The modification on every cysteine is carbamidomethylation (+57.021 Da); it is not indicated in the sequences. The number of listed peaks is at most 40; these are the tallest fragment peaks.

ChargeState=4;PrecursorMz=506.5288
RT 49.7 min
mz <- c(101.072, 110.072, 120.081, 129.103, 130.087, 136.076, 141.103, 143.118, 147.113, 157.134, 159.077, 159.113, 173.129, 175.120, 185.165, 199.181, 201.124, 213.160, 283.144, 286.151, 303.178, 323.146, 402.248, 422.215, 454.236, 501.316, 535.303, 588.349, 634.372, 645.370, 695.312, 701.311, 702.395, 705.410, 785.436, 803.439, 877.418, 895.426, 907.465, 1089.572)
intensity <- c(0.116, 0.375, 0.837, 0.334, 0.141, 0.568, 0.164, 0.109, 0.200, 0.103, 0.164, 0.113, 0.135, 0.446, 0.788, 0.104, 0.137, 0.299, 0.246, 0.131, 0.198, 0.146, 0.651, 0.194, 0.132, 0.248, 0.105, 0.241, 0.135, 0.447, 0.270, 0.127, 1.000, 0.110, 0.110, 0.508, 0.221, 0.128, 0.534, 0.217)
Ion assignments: 175.120 (y_1), 303.178 (y_2), 402.248 (y_3), 501.316 (y_4), 588.349 (y_5), 645.370 (y_6), 702.395 (y_7), 803.439 (y_8), 213.160 (b_2), 535.303 (b_5), 634.372 (b_6), 705.410 (b_7), 907.465 (b_9), 454.236 (b_9++), 286.151 (y_2-NH3), 785.436 (y_8-H2O), 1089.572 (b_11-H2O), 185.165 (a_2), 159.077 (int(AS)), 173.129 (int(IS-CO)), 201.124 (int(IS)), 323.146 (int(ANH)), 422.215 (int(VANH)), 101.072 (imm(Q)), 110.072 (imm(H))
Peptide call: LVANHVASDISLTGGSVVQR
Certainty: 99%
Mods: none; Elemental formula: C86H147N27O29; Precursor error: +0.1 ppm; Matched intensity: 67%; Bond coverage: 13 of 19; Observed mass: 2022.086 Da; Stretches of unproven order: L1-V2, A3-H5, S8-D9, I10-L12

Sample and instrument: Organism(s): Homo sapiens. Sample details: material: liver tissue; method: LC-MS/MS, Q Exactive HF. The digesting enzyme was trypsin. MS2 fragmentation method: HCD.